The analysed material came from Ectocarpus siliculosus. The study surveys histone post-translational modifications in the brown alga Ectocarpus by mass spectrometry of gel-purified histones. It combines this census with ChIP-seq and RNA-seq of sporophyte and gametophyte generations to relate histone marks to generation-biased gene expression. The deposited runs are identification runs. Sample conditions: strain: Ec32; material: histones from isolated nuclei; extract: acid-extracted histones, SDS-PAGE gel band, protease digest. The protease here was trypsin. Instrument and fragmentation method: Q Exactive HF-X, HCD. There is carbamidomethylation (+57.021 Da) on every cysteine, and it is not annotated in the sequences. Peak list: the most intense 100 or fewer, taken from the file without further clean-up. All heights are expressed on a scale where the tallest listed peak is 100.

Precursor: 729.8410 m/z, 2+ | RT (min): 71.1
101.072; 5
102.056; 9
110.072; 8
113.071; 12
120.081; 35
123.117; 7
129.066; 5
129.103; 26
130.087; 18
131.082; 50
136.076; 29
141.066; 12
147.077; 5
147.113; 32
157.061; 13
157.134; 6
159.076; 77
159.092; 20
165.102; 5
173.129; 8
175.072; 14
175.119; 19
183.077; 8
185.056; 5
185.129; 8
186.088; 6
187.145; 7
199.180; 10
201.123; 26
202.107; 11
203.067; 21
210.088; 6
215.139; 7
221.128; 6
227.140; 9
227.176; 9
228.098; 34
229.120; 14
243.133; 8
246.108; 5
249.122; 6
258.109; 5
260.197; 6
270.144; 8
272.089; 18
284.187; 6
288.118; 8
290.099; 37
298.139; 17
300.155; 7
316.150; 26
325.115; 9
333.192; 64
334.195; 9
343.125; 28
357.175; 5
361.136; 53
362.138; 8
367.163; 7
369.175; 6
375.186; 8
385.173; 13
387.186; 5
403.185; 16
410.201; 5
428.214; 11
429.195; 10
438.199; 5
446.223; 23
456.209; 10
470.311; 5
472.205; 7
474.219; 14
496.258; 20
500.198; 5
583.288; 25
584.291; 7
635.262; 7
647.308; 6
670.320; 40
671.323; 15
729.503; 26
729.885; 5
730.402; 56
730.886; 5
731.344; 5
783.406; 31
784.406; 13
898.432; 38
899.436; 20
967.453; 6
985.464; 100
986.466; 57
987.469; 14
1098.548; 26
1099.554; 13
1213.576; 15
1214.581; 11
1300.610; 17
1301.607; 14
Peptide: ASSDLSDLSSYWK
Chance of being right: 99%
Alternative assignments: nothing close
PTMs: none
Calculated mass: 1457.6674 Da
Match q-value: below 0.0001
Source protein: Uncharacterized protein (Esi_0071_0036, D7G625)
Position in protein: 379-391
Species: Ectocarpus siliculosus
Observed mass: 1457.667 Da
Ion assignments: 129.10: y(1)-H2O | 130.09: y(1)-NH3 | 131.08: a(2) | 136.08: imm. Y | 141.07: b(2)-H2O | 147.08: internal-SS-CO | 147.11: y(1) | 157.06: internal-SS-H2O | 159.08: b(2) | 159.09: imm. W | 173.13: internal-LS-CO | 175.07: internal-SS | 185.06: internal-SD-H2O | 201.12: internal-LS | 203.07: internal-SD | 228.10: b(3)-H2O | 229.12: internal-DL | 246.11: b(3) | 272.09: internal-SSD-H2O | 290.10: internal-SSD | 298.14: internal-SDL-H2O | 316.15: internal-SDL | 333.19: y(2) | 334.20: y(2) 13C | 343.13: b(4)-H2O | 361.14: b(4) | 362.14: b(4) 13C | 403.19: internal-SSDL | 446.22: a(5) | 456.21: b(5)-H2O | 474.22: b(5) | 496.26: y(3) | 583.29: y(4) | 584.29: y(4) 13C | 670.32: y(5) | 671.32: y(5) 13C | 783.41: y(6) | 784.41: y(6) 13C | 898.43: y(7) | 899.44: y(7) 13C | 967.45: y(8)-H2O | 985.46: y(8) | 986.47: y(8) 13C | 987.47: y(8) 13C2 | 1098.55: y(9) | 1099.55: y(9) 13C | 1213.58: y(10) | 1214.58: y(10) 13C | 1300.61: y(11) | 1301.61: y(11) 13C